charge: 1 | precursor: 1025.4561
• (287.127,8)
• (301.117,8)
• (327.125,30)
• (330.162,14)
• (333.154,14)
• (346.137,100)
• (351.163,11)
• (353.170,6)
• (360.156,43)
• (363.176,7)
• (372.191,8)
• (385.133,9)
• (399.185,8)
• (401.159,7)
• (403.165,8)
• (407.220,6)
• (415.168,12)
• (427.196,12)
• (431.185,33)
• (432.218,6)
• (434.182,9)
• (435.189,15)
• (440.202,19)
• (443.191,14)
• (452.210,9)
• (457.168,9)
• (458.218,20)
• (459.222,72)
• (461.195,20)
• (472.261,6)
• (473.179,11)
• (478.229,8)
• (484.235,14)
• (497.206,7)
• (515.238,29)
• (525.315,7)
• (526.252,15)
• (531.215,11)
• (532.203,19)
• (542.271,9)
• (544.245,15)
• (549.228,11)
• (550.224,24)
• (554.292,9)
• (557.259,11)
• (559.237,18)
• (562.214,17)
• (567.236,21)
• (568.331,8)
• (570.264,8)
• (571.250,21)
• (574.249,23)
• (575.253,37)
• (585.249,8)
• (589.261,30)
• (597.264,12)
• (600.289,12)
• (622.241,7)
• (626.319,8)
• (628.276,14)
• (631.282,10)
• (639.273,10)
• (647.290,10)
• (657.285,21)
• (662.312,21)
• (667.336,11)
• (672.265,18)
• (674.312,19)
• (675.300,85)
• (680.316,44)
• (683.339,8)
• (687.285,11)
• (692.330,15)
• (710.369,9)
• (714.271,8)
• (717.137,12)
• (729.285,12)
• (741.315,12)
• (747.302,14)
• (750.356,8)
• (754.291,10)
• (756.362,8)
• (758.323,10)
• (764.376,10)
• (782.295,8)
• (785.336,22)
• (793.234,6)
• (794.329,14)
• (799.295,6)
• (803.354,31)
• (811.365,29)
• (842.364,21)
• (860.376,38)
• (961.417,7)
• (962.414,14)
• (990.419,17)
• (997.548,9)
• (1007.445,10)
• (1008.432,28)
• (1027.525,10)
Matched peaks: 330.162 = int. IDT, 333.154 = y(3)-H2O, 346.137 = b(3), 351.163 = y(3), 360.156 = int. MID, 435.189 = y(4)-NH3, 452.210 = y(4), 458.218 = int. IDTQ, 459.222 = b(4), 461.195 = int. MIDT, 549.228 = y(5)-H2O, 567.236 = y(5), 574.249 = b(5), 657.285 = b(6)-H2O, 662.312 = y(6)-H2O, 675.300 = b(6), 680.316 = y(6), 785.336 = b(7)-H2O, 794.329 = y(7)-NH3, 803.354 = b(7), 811.365 = y(7), 842.364 = b(8)-H2O, 860.376 = b(8), 1007.445 = parent-H2O, 1008.432 = parent-NH3
Likeliest peptide: DVMIDTQGF
Posterior probability: 99%
Calculated monoisotopic mass: 1024.4535 Da | Mass error: -4.6 ppm | Backbone bonds with an ion: 7 of 8 | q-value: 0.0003 | Precursor neutral mass: 1024.449 Da | Residues the ladder does not order: D1-V2

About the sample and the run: The biological material was derived from Homo sapiens. Sample details: material: pleural effusion cells; clinical group: epithelioid malignant pleural mesothelioma; extract: HLA class I peptides (W6/32 immunoprecipitation). The spectra come from peptides that were not subjected to protease digestion. Instrument for these spectra: Bruker Daltonics timsTOF series.